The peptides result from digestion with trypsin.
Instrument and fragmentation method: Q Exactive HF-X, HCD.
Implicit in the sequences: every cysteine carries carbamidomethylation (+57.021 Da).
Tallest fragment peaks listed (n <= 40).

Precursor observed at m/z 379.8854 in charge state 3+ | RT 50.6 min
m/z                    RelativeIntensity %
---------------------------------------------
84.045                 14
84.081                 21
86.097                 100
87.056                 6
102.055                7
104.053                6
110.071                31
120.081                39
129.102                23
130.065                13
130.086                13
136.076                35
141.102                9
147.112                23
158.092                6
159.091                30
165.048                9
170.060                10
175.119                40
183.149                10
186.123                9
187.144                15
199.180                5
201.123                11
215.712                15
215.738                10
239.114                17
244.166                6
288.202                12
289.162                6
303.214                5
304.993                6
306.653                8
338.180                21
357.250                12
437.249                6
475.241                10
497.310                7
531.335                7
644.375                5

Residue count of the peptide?
A total of 10 residues.

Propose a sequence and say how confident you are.
#1 THVVWGTPLK (high, 99%)

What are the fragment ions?
- 84.081: imm K-NH3
- 86.097: imm L/I
- 110.071: imm H
- 129.102: y1-H2O
- 130.086: y1-NH3
- 147.112: y1
- 159.091: imm W
- 239.114: b2
- 338.180: b3
- 357.250: y3
- 437.249: b4
- 497.310: y5-H2O

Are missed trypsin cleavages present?
Zero.